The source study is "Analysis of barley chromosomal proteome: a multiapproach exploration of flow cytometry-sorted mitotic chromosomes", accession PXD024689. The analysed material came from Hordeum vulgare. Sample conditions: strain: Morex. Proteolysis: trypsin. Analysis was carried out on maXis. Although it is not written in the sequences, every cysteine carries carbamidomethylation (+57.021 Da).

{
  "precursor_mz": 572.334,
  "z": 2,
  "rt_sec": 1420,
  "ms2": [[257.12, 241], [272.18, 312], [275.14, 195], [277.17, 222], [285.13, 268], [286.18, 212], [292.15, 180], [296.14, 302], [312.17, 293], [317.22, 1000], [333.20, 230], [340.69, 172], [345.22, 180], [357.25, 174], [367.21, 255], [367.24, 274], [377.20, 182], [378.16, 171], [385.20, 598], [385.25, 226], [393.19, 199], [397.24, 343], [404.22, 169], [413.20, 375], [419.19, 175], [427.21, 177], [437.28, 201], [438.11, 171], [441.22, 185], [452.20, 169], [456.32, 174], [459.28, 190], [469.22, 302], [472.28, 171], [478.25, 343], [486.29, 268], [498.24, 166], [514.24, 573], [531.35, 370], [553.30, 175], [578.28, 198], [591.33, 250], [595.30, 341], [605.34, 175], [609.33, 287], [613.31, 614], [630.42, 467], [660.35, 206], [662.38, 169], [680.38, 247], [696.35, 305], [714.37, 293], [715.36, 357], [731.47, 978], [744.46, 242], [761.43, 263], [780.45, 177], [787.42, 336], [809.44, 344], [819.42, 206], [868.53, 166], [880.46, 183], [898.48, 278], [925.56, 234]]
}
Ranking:
1. AFGHTVTIAVK: 0.99
Mods: none | Chemical formula: C53H86N14O14 | Calculated monoisotopic mass: 1142.6448 Da | Share of listed intensity explained: 41% | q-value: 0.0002 | Organism: Hordeum vulgare | Measured neutral mass: 1142.653 Da
Assignments: 286.18 int(TIA) | 317.22 y3 | 385.20 a4 | 385.25 int(VTIA) | 413.20 b4 | 514.24 b5 | 531.35 y5 | 595.30 b6-H2O | 613.31 b6 | 630.42 y6 | 696.35 b7-H2O | 714.37 b7 | 731.47 y7 | 809.44 b8-H2O | 868.53 y8 | 898.48 b9 | 925.56 y9